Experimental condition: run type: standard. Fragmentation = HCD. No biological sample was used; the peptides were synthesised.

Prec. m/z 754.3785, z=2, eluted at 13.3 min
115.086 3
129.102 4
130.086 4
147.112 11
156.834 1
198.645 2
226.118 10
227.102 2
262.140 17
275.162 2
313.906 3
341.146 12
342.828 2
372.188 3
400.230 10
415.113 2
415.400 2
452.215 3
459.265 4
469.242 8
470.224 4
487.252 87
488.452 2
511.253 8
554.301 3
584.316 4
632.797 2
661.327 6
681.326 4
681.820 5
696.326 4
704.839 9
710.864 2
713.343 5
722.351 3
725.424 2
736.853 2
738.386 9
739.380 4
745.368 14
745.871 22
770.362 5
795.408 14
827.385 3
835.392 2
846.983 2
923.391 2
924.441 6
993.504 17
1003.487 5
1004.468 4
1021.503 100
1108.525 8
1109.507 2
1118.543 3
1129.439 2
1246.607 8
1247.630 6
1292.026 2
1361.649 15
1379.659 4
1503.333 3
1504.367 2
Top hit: VSGRSPPGGPEPQDK
Confidence: 85%
Also possible: VSGRPSPGGPEPQDK 15%
Molecular formula: C63H102N20O23
Calculated mass: 1506.7427 Da
Matched intensity: 85%
Backbone bonds with an ion: 11 of 14
Observed mass: 1506.742 Da
Peak labels for the first candidate:
115.086 3 ?
129.102 4 y1-H2O
130.086 4 y1-NH3
147.112 11 y1
156.834 1 ?
198.645 2 ?
226.118 10 b3-H2O
227.102 2 internal-PE
262.140 17 y2
275.162 2 ?
313.906 3 ?
341.146 12 internal-PQD
342.828 2 ?
372.188 3 y3-H2O
400.230 10 b4
415.113 2 ?
415.400 2 ?
452.215 3 internal-PEPQ
459.265 4 ?
469.242 8 y4-H2O
470.224 4 y4-NH3
487.252 87 y4
488.452 2 ?
511.253 8 b11++
554.301 3 ?
584.316 4 b6
632.797 2 ?
661.327 6 y13++
681.326 4 b14++
681.820 5 ?
696.326 4 y6-NH3
704.839 9 y14++
710.864 2 ?
713.343 5 y6
722.351 3 ?
725.424 2 ?
736.853 2 ?
738.386 9 b8
739.380 4 ?
745.368 14 precursor-H2O++
745.871 22 precursor-NH3++
770.362 5 y7
795.408 14 b9
827.385 3 y8
835.392 2 ?
846.983 2 ?
923.391 2 ?
924.441 6 y9
993.504 17 a11
1003.487 5 b11-H2O
1004.468 4 b11-NH3
1021.503 100 b11
1108.525 8 y11
1109.507 2 ?
1118.543 3 b12
1129.439 2 ?
1246.607 8 b13
1247.630 6 ?
1292.026 2 ?
1361.649 15 b14
1379.659 4 ?
1503.333 3 ?
1504.367 2 ?